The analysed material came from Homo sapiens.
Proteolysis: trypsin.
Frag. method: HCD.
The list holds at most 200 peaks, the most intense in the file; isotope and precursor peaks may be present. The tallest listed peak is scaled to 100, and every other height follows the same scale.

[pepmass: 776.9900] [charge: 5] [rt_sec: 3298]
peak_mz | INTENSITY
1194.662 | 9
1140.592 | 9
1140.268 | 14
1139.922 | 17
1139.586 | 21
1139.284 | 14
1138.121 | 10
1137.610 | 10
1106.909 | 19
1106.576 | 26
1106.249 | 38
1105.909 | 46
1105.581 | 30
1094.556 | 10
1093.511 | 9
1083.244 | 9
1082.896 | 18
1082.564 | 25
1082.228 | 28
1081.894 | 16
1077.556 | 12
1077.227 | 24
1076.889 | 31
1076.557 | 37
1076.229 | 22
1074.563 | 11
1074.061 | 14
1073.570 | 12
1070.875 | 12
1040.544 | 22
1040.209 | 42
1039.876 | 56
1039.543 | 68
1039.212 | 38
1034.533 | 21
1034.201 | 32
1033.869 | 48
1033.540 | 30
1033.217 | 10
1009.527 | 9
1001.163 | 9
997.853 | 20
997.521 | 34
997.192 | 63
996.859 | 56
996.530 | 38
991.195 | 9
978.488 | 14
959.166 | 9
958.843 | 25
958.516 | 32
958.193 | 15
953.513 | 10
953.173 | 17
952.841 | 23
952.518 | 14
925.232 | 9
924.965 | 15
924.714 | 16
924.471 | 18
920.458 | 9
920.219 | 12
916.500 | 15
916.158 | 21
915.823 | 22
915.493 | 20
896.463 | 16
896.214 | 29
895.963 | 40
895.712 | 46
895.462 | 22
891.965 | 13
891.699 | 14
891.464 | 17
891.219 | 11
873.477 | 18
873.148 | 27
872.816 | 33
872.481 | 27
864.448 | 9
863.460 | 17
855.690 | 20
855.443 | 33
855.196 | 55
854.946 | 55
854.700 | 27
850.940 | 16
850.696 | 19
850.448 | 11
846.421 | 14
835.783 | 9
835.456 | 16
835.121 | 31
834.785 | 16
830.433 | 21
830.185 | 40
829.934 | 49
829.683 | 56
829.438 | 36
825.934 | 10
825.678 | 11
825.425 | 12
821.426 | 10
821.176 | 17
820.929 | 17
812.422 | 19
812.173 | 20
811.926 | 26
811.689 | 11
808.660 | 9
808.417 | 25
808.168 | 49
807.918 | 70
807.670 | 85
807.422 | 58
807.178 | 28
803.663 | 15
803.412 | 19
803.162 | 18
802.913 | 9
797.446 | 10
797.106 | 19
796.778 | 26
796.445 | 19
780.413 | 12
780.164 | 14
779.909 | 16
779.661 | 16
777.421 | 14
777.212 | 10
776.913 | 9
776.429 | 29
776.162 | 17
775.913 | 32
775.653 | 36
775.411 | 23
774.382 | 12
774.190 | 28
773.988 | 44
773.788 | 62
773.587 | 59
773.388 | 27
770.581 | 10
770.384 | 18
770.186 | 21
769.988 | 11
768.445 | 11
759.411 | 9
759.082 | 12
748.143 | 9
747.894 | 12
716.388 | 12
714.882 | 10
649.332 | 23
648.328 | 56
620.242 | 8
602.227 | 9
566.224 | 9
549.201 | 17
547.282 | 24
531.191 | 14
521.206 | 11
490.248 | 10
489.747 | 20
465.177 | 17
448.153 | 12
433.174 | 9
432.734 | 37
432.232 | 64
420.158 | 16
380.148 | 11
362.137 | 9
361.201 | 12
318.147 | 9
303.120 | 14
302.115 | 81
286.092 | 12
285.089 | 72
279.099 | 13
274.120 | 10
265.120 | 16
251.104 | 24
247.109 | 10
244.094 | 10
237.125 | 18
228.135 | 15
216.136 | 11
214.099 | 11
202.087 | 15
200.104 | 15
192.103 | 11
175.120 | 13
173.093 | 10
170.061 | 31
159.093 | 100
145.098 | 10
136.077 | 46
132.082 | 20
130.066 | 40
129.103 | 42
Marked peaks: 136.077: Imm-Y, 159.093: Imm-W, 175.120: y(1), 274.120: a(2), 302.115: b(2), 303.120: b(2) 13C, 361.201: y(2), 362.137: DYT-H2O internal, 380.148: DYT internal, 432.232: y(6)++, 432.734: y(6)++ 13C, 465.177: b(3), 489.747: y(7)++, 490.248: y(7)++ 13C, 547.282: y(3), 566.224: b(4), 648.328: y(4), 649.332: y(4) 13C, 773.388: prec-NH3^5, 773.587: prec-NH3^5 13C, 773.788: prec-NH3^5 13C2, 773.988: prec-NH3^5 13C3, 796.445: y(18)+++, 796.778: y(18)+++ 13C, 797.106: y(18)+++ 13C2, 797.446: y(18)+++ 13C3, 834.785: y(19)+++, 835.121: y(19)+++ 13C, 835.456: y(19)+++ 13C2, 835.783: y(19)+++ 13C3, 846.421: y(6)-NH3, 863.460: y(6), 872.481: y(20)+++, 872.816: y(20)+++ 13C, 873.148: y(20)+++ 13C2, 873.477: y(20)+++ 13C3, 915.493: y(21)+++, 915.823: y(21)+++ 13C, 916.158: y(21)+++ 13C2, 916.500: y(21)+++ 13C3, 958.193: y(22)+++, 978.488: y(7), 996.530: y(23)+++, 996.859: y(23)+++ 13C, 997.192: y(23)+++ 13C2, 997.521: y(23)+++ 13C3, 1009.527: y(15)++, 1039.212: y(24)+++, 1039.543: y(24)+++ 13C, 1039.876: y(24)+++ 13C2, 1040.209: y(24)+++ 13C3, 1073.570: y(16)++, 1081.894: y(25)+++, 1082.228: y(25)+++ 13C, 1082.564: y(25)+++ 13C2, 1082.896: y(25)+++ 13C3, 1093.511: y(8), 1105.581: y(26)+++, 1105.909: y(26)+++ 13C, 1106.249: y(26)+++ 13C2, 1106.576: y(26)+++ 13C3, 1137.610: y(17)++, 1138.121: y(17)++ 13C
Possible peptides:
#1 WDYTAQQDQELDIKKNERLWLLDDSKTWWR with an M+1 precursor (0.80)
Neutral mass: 3879.914 Da (M+1 peak)